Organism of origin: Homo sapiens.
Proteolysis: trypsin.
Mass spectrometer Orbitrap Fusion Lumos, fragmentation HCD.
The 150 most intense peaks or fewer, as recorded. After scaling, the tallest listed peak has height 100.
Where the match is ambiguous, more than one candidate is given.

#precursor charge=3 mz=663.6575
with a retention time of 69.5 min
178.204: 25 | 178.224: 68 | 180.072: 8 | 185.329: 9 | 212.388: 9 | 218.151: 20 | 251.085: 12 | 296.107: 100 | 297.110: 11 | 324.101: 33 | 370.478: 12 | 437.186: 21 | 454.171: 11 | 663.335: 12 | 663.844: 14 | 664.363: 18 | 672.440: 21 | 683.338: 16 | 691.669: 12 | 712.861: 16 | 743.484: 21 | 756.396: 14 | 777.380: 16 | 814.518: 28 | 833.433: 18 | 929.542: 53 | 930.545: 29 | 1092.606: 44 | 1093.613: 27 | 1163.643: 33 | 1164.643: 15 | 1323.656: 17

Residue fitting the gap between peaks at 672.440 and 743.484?
A gap of 71.044 fits alanine (A), residue mass 71.037.

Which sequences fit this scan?
C[Carbamidomethyl]YLGATC[Carbamidomethyl]AYDAAK[GG]VLAK
Confidence in the match: 0.99

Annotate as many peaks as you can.
296.11 a2+, 929.54 y8+, 1092.61 y9+, 1163.64 y10+, 324.10 b2+, 930.55 y8+ isotope, 814.52 y7+, 1093.61 y9+ isotope, 672.44 y5+, 743.48 y6+, 437.19 b3+, 218.15 y2+, 833.43 y15++, 712.86 y12++, 1164.64 y10+ isotope, 297.11 a2+ isotope

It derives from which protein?
Gem-associated protein 5 (GEMIN5, Q8TEQ6), residues 1045 to 1061.